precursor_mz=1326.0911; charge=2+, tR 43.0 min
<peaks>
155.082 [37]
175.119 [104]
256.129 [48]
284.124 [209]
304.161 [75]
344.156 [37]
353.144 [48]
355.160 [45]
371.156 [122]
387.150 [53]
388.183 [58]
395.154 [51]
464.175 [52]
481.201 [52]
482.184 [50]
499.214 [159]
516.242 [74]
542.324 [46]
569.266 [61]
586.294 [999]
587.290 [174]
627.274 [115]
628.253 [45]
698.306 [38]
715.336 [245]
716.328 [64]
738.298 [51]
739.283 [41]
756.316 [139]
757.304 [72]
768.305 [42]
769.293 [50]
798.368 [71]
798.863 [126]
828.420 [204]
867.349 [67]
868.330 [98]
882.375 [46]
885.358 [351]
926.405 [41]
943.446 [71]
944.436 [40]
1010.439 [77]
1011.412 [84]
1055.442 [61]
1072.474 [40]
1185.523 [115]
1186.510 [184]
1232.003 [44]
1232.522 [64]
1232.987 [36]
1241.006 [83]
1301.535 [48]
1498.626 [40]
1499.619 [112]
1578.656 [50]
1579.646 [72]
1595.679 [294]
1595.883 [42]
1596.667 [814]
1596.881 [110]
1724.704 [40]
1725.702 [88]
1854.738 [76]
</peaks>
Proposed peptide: VAPGESQQEEPPTDNQ[Deamidated]DIEPGQER (medium, 75%); alternatively VAPGESQQEEPPTDN[Deamidated]QDIEPGQER (very low, 10%)
Protein: P antigen family member 4 (PAGE4, O60829)
Residues: 25-48
Organism: Homo sapiens
Fragment ions, assuming the first:
y1	175.119
PGE internal	284.124
y2	304.161
SQQ internal	344.156
APGE internal	355.160
PGES internal	371.156
QEE internal	387.150
PGESQ internal	499.214
y5-NH3	569.266
y5	586.294
PGESQQ internal	627.274
y6-NH3	698.306
y6	715.336
y14²⁺	798.863
y7	828.420
y8	943.446

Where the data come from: In terms of species, the sample is from Homo sapiens. Conditions of this sample: clinical group: histologically normal; time: fetal; material: placenta; extract: basic reversed-phase peptide fractionation; method: basic reversed-phase fractionation, LTQ Orbitrap Elite; fraction: 19. Fragmented by HCD.